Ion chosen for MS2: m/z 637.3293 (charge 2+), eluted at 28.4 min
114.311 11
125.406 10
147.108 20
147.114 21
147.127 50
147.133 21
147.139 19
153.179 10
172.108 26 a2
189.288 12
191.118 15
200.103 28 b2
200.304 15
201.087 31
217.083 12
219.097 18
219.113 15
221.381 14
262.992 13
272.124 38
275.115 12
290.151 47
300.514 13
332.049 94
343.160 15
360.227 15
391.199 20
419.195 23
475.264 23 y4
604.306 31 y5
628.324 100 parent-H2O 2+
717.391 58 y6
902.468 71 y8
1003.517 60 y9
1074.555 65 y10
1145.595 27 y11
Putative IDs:
  QAATGQLEQTAR (confidence 99%)
Modifications: none
Molecular formula: C51H88N18O20
Calculated mass: 1272.6422 Da
Error: +1.4 ppm
Intensity explained: 46%
Bond coverage: 7 of 11
Source protein: Large ribosomal subunit protein uL29 (rpmC, P0A483)
Residues: 38-49
Taxon: Streptococcus pneumoniae
Observed mass: 1272.644 Da
Peptide ends: one end was not made by the enzyme
Order not fixed by the main ion series: G5-Q6, Q9-R12

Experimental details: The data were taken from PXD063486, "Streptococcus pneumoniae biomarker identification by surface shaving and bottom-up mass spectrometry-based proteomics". Organism(s): Streptococcus pneumoniae. Experimental condition: strain: CCUG 17113; material: intact cells (surface-shaved peptides); medium: Columbia agar with 5% horse blood; time: 18 h (stationary phase); extract: trypsin surface shaving; method: Orbitrap Fusion Lumos, DDA. Digestion protease: trypsin.